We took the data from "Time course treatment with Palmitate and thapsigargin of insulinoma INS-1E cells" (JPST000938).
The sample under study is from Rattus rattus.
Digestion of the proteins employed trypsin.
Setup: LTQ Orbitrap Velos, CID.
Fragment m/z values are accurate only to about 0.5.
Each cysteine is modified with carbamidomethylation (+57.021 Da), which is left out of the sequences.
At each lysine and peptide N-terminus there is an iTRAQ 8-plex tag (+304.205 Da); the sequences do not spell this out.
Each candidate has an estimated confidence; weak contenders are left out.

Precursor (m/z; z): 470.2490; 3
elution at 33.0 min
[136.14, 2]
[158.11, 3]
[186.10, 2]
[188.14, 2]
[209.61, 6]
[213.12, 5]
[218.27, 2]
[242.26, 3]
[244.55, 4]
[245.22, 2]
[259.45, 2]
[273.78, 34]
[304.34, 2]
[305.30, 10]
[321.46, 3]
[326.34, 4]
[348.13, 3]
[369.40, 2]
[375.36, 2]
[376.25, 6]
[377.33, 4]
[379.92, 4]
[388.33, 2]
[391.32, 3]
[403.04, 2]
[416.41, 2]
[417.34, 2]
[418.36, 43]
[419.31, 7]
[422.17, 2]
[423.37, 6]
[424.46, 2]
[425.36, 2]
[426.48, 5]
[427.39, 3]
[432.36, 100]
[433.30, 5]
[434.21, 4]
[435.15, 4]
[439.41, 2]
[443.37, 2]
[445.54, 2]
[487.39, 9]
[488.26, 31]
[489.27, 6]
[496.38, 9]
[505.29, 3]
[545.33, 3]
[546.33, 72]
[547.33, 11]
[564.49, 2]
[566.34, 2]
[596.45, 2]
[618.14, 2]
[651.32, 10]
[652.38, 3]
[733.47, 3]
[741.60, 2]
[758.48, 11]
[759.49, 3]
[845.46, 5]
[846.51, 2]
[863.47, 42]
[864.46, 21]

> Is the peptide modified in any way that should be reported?
No modification to report.

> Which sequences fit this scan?
- IQPDYPSER, 99%

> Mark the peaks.
y3 391.32
y4 488.26
y5 651.32
y5²⁺ 326.34
y7 863.47
y7²⁺ 432.36
y8²⁺ 496.38
b1 418.36
b2 546.33
b2²⁺ 273.78
b4 758.48
y1-NH3 158.11
y8-H2O²⁺ 487.39
imm(Y) 136.14
b1+i 419.31
y4+i 489.27
b2+i 547.33
y5+i 652.38
b4+i 759.49
y7+i 864.46

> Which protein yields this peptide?
Sin3A associated protein 130 (Sap130, A0ABK0MAF5, Rattus norvegicus), residues 433 to 441.

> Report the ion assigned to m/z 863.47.
Identity of m/z 863.47: y7 - the last 7 residues (PDYPSER), charge 1+.

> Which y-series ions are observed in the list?
y3, y4, y5, y7 and y8.